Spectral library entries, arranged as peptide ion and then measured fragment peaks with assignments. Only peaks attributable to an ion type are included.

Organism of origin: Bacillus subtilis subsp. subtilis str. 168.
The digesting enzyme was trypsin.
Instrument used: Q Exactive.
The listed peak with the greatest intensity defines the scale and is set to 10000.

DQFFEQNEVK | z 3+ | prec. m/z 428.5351
"102.056","2754" Imm-E
"120.081","9758" Imm-F
"129.103","4347" y1-H2O
"130.087","3033" y1-NH3
"147.113","4517" y1
"226.083","1212" b2-H2O
"244.094","10000" b2
"246.182","1329" y2
"357.217","1272" y3-H2O
"391.161","2059" b3
"472.238","631" y4-NH3
"489.269","604" y4
Probability: 99%

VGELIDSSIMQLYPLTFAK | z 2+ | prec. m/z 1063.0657
"102.056","430" Imm-E
"120.081","464" Imm-F
"129.103","744" a2
"136.076","357" Imm-Y
"147.113","826" y1
"157.097","1899" b2
"183.150","302" PL-CO internal
"187.072","951" GE internal
"197.129","297" LT-H2O internal
"199.181","582" LI-CO internal
"211.144","400" PL internal
"215.140","277" LT internal
"218.150","1057" y2
"227.176","548" LI internal
"229.118","390" ID internal
"243.134","1350" EL internal
"258.145","556" a3
"260.106","291" MQ internal
"286.140","7290" b3
"294.182","627" PLT-H2O internal
"300.156","4478" GEL internal
"312.192","547" PLT internal
"342.203","414" LID internal
"365.218","1765" y3
"371.231","1787" a4
"373.191","656" IMQ internal
"399.225","4685" b4
"403.183","280" IDSS internal
"413.239","1001" GELI internal
"459.261","500" PLTF internal
"466.264","1577" y4
"484.314","971" a5
"512.307","706" b5
"530.295","287" PLTFA internal
"627.331","393" b6
"658.392","362" y6-H2O
"676.405","10000" y6
"801.398","326" b8
"839.467","4319" y7
"896.467","458" b9-H2O
"952.545","1746" y8
"1080.610","1384" y9
"1211.651","4736" y10
"1324.735","1163" y11
"1498.805","1420" y13
"1613.828","3494" y14
"1726.908","1081" y15
Probability: 99%

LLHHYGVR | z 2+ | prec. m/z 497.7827
"110.072","9043" Imm-H
"112.087","155" Imm-R-NH3
"136.076","424" Imm-Y
"158.092","207" y1-NH3
"175.119","1587" y1
"199.181","2052" a2
"227.176","124" b2
"247.131","395" HH-CO internal
"251.150","1141" b4²⁺
"273.135","216" HY-CO internal
"275.125","1580" HH internal
"301.130","461" HY internal
"320.160","111" YGV internal
"331.210","1141" y3
"346.225","965" b3-H2O
"364.234","2686" b3
"388.206","147" LHH internal
"457.220","182" HYGV internal
"473.297","208" a4
"477.245","123" y4-NH3
"494.273","4844" y4
"501.291","121" b4
"614.305","305" y5-NH3
"631.332","10000" y5
"768.391","7300" y6
"881.473","1121" y7
"994.555","1171" precursor
Probability: 99%

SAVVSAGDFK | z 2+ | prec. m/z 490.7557
"120.081","783" Imm-F
"129.066","267" AG internal
"129.103","1633" y1-H2O
"130.087","339" y1-NH3
"131.082","9067" a2
"143.118","379" AV-CO internal
"147.113","1381" y1
"159.077","10000" b2
"171.113","397" AV internal
"171.149","4373" VV-CO internal
"187.108","284" VS internal
"199.144","1072" VV internal
"240.132","432" b3-H2O
"244.092","183" AGD internal
"258.145","6753" b3
"276.170","346" y2-H2O
"294.181","6270" y2
"331.125","1401" SAGD internal
"409.206","866" y3
"466.232","1200" y4
"537.269","1908" y5
"606.289","307" y6-H2O
"624.299","9956" y6
"705.358","192" y7-H2O
"723.368","6470" y7
"822.435","2134" y8
Probability: 99%